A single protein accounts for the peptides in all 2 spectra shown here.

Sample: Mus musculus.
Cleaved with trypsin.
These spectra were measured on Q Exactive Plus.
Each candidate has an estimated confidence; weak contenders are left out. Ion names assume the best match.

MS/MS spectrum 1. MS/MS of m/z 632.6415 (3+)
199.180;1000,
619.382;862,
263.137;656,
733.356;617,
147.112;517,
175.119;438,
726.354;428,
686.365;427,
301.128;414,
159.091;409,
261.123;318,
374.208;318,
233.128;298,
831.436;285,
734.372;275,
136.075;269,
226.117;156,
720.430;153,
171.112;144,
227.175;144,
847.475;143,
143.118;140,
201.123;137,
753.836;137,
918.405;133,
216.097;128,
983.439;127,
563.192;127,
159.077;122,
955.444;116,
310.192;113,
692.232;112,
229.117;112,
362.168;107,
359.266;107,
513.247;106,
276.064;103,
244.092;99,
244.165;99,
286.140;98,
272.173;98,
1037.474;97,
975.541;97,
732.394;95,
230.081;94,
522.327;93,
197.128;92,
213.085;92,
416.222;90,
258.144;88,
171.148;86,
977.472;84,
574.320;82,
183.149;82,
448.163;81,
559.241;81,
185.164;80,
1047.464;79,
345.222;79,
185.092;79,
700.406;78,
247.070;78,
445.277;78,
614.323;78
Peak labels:
* 147.112 = y1
* 359.266 = y3
* 522.327 = y4
* 619.382 = y5
* 310.192 = y5++
* 720.430 = y6
* 753.836 = y12++
* 227.175 = b2
* 918.405 = b7
* 199.180 = a2
* 362.168 = internal-TPY
* 374.208 = internal-PYL
* 448.163 = internal-YHM[+15.9949]
* 563.192 = internal-YHM[+15.9949]D
* 136.075 = immonium Y
Top hit: IIYHM[+15.9949]DEEETPYLVK
Chance of being right: 0.99

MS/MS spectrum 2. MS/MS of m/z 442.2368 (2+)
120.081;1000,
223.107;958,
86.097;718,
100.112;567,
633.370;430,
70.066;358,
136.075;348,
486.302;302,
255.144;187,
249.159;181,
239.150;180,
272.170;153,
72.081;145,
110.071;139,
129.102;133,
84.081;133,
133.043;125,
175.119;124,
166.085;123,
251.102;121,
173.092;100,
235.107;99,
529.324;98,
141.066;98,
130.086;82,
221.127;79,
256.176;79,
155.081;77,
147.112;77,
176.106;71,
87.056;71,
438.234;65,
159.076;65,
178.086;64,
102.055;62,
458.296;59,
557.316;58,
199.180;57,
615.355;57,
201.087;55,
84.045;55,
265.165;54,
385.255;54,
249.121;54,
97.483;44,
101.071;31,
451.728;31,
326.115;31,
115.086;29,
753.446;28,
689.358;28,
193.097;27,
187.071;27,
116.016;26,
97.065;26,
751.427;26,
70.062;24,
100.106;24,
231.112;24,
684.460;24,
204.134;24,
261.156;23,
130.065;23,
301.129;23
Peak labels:
* 175.119 = y1
* 272.170 = y2
* 385.255 = y3
* 486.302 = y4
* 633.370 = y5
* 251.102 = b2
* 255.144 = y2-NH3
* 615.355 = y5-H2O
* 223.107 = a2
* 221.127 = internal-FT-CO
* 231.112 = internal-FT-H2O
* 249.121 = internal-FT
* 70.066 = immonium P
* 86.097 = immonium L/I
* 120.081 = immonium F
* 136.075 = immonium Y
Top hit: SYFTIPR
Chance of being right: 0.99

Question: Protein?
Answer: Segment polarity protein dishevelled homolog DVL-1 (Dvl1, P51141).

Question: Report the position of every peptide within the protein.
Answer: IIYHMDEEETPYLVK (6-20), SYFTIPR (345-351).

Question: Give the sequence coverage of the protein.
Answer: The protein has 695 residues and they cover 22 of them (3%).